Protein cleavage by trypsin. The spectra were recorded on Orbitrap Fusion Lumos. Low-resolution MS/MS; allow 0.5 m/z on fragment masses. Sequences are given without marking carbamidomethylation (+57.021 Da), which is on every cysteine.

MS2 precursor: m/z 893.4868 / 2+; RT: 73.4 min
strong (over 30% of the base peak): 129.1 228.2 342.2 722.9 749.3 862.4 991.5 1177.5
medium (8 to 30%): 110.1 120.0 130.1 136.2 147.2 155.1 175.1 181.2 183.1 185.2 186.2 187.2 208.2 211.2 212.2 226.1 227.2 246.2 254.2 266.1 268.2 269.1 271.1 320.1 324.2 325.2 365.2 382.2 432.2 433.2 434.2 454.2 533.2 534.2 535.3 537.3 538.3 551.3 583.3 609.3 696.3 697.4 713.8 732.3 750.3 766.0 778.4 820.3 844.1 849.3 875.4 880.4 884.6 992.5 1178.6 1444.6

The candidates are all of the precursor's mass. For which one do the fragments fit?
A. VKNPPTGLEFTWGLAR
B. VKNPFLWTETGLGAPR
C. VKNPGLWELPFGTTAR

C.

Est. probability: 0.99
Interpreted peaks:
175.1  y(1)
246.2  y(2)
749.3  y(7)
862.4  y(8)
991.5  y(9)
1177.5  y(10)
1444.6  y(13)
722.9  y(13)²⁺
844.1  y(15)²⁺
228.2  b(2)
342.2  b(3)
609.3  b(6)
324.2  b(3)-H2O
325.2  b(3)-NH3
778.4  b(7)-NH3
884.6  parent-H2O²⁺
120.0  immonium F
750.3  y(7) isotope
992.5  y(9) isotope
1178.6  y(10) isotope